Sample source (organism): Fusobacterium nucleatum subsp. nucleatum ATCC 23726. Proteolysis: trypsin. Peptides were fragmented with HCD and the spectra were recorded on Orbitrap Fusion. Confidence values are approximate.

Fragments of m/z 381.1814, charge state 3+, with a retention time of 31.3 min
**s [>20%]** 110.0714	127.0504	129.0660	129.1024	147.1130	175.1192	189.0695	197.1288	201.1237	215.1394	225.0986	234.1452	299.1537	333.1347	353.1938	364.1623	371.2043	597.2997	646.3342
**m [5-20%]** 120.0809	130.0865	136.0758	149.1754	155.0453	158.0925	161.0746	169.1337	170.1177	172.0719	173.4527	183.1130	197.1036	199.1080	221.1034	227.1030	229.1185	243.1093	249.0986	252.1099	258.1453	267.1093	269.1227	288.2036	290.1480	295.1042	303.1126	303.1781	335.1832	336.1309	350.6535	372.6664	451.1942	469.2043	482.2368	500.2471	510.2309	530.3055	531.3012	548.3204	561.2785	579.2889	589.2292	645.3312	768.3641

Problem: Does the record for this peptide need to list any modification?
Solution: None to report.

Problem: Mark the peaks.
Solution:
147.11  y1 +K
234.15  y2 +S
371.20  y3 +H
500.25  y4 +E
597.30  y5 +P
299.15  y5++
768.36  y7 +GN
129.10  y1-H2O
130.09  y1-NH3
353.19  y3-H2O
482.24  y4-H2O
579.29  y5-H2O
290.15  y5-H2O++
215.14  a2
269.12  GNP internal
303.11  MGN internal
364.16  PEH internal
451.19  PEHS internal
110.07  imm H

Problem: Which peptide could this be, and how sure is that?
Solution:
1. EIMGNPEHSK [firm, 99%]

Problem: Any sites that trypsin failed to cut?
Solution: It has none.

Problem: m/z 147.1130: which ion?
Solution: m/z 147.1130 = y1; the last residue (K), charge 1+.

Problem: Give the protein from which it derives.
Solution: Acetate kinase (ackA, Q8RED7), residues 194 to 203.

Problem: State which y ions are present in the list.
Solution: y1, y2, y3, y4, y5 and y7.